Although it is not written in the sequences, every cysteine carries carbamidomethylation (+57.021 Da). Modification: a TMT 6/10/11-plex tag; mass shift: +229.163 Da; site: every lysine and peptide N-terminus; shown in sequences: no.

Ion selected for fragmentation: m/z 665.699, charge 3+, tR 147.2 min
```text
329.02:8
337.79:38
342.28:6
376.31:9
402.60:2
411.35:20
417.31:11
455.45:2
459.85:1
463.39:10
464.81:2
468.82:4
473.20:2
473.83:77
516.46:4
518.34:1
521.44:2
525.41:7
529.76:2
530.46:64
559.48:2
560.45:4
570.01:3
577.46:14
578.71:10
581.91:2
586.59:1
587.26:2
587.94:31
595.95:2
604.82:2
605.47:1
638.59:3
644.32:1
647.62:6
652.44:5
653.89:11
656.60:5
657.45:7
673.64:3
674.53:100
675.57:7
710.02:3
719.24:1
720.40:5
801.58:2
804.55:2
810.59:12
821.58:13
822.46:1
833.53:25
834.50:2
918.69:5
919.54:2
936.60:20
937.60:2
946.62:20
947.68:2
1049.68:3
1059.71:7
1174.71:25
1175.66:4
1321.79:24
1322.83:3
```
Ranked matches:
1. NSSSDLLLDFPNSK (0.99)
Theoretical neutral mass: 1994.0726 Da
Cleavages seen: 10 of 13
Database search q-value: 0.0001
Organism: Homo sapiens
Residues the ladder does not order: N1-S3, S4-D5
Explained peaks: {"337.79": "y_4(2+)", "376.31": "y_1", "411.35": "y_5(2+)", "417.31": "b_6(2+)", "463.39": "y_2", "464.81": "b_7-H2O(2+)", "468.82": "y_6(2+)", "473.83": "b_7(2+)", "516.46": "y_7-H2O(2+)", "518.34": "b_3", "521.44": "b_8-H2O(2+)", "525.41": "y_7(2+)", "530.46": "b_8(2+)", "560.45": "y_3-NH3", "577.46": "y_3", "587.94": "b_9(2+)", "638.59": "y_9(2+)", "652.44": "b_10-H2O(2+)", "657.45": "y_4-NH3", "674.53": "y_4", "675.57": "y_4 isotope", "710.02": "b_11(2+)", "720.40": "b_5", "810.59": "b_13(2+)", "821.58": "y_5", "822.46": "y_5 isotope", "833.53": "b_6", "834.50": "b_6 isotope", "936.60": "y_6", "937.60": "y_6 isotope", "946.62": "b_7", "947.68": "b_7 isotope", "1049.68": "y_7", "1059.71": "b_8", "1174.71": "b_9", "1175.66": "b_9 isotope", "1321.79": "b_10", "1322.83": "b_10 isotope"}

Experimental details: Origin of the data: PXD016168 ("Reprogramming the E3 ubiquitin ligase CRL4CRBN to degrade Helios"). The sample analysed here came from Homo sapiens. The sample: run type: fraction series; strain: Jurkat; material: cells; health: T-cell acute lymphoblastic leukemia cell line; time: 4 hours; tmt channels: vehicle (DMSO) x3, ALV1 1 µM, ALV2 1 µM; fraction: 12. Cleaved with trypsin. Instrument: Orbitrap Fusion Lumos, CID. Fragment tolerance: 0.5 m/z.